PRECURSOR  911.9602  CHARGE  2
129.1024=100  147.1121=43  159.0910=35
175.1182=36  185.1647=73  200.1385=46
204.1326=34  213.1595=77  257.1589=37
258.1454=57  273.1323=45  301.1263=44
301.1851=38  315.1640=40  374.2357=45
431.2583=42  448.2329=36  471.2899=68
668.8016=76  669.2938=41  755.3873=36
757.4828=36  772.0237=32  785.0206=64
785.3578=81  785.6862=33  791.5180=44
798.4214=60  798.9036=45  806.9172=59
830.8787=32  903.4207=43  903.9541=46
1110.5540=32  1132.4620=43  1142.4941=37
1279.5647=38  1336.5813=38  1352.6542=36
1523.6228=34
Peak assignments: 147.1121 y1 +K; 374.2357 y3 +VQ; 1110.5540 y8; 1352.6542 y10 +NQ; 213.1595 b2 +VL; 1142.4941 b9; 1336.5813 b10 +H(cam); 668.8016 b10^2; 129.1024 y1-H2O; 257.1589 y2-H2O; 258.1454 y2-NH3; 185.1647 a2; 903.4207 prec-NH3^2
Interpretation: VLEENQEHYH(cam)IVQK, probability 0.50 or VLEENQEH(cam)YHIVQK, probability 0.30 or VLEENQE(cam)HYHIVQK, probability 0.10
Same sequence; the site is what is uncertain.
Protein's organism: Homo sapiens
Measured neutral mass: 1821.906 Da

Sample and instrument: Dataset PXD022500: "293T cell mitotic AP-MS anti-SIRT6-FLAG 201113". The sample under study is from Homo sapiens. Sample details: strain: HEK293T; material: cells; treatment: paclitaxel (mitotic arrest); time: mitosis; medium: DMEM with 10% fetal bovine serum; extract: anti-FLAG immunoprecipitation, in-gel digest. Proteolysis: trypsin. Mass spectrometer Q Exactive HF, fragmentation HCD.